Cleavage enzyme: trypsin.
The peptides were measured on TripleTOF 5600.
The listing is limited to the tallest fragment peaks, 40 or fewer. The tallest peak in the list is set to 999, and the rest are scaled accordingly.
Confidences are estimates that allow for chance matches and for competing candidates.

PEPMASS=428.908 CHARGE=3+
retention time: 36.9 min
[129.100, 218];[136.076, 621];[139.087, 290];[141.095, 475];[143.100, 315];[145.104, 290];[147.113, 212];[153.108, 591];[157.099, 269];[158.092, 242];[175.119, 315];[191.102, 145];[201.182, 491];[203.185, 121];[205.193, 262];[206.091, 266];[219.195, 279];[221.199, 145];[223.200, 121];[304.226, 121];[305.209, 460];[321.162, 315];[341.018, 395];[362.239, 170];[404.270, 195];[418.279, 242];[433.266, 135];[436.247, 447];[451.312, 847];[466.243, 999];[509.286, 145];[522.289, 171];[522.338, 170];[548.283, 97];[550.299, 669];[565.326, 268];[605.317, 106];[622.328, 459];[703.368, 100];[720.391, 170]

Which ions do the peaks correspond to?
y1: 175.119
y4: 466.243
y6: 622.328
b1: 436.247
b2: 550.299
b4: 720.391
y1-NH3: 158.092
y2-NH3: 321.162
y5-NH3: 548.283
b4-NH3: 703.368
immonium Y: 136.076

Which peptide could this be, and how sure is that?
[iTRAQ8plex]-MNLGVGAYR
Estimated confidence: near certain, 98%

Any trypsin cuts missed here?
Missed cleavages: none.

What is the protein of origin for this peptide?
Aspartate aminotransferase, mitochondrial (GOT2, P00505), residues 60 to 68.

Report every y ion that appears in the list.
y1, y4 and y6.